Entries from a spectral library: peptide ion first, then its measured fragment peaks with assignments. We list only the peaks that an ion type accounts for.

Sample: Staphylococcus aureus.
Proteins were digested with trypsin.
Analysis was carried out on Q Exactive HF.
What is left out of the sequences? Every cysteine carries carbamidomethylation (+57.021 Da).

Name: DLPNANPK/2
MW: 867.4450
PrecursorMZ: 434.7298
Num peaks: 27
70.066 64 immonium P
84.081 10 immonium K-NH3
86.097 33 immonium L/I
87.056 2 immonium N
88.040 4 a1
129.103 15 y1-H2O
130.086 4 y1-NH3
147.113 10 y1
158.093 4 internal NA-CO
184.108 4 internal PN-CO
186.088 4 internal NA
201.124 100 a2
212.103 15 internal PN
226.155 6 y2-H2O
229.119 4 b2
244.166 27 y2
283.140 9 internal PNA
300.131 3 internal NAN
312.161 5 y6-NH3^2
320.675 18 y6^2
341.183 4 y3-NH3
358.209 6 y3
397.183 14 internal PNAN
429.246 9 y4
526.263 5 y5-NH3
543.289 19 y5
640.342 15 y6
Posterior probability: 99%

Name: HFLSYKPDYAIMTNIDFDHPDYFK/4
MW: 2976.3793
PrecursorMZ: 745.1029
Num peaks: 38
213.087 64 internal PD
216.098 16 internal TN
229.118 12 internal ID
235.108 13 internal YA
251.103 10 internal SY
257.140 67 a2
285.135 100 b2
292.165 11 internal YK
294.181 21 y2
348.191 12 internal FLS
350.132 9 internal DYA
376.150 62 internal PDY
380.208 50 b3-H2O
398.219 21 b3
447.188 35 internal PDYA
457.244 25 y3
467.241 16 b4-H2O
485.251 14 b4
515.188 10 internal DFDH
523.218 9 internal PDYF
560.272 15 internal PDYAI
572.272 13 y4
611.798 17 b10^2
620.319 11 a5
630.305 17 b5-H2O
648.313 15 b5
668.342 14 b11^2
669.324 98 y5
776.408 17 b6
788.372 14 y6-H2O
806.382 33 y6
921.411 13 y7
970.481 9 b8-H2O
1068.478 22 y8
1183.503 40 y9
1222.591 10 b10
1410.634 9 y11
1511.680 12 y12
Posterior probability: 99%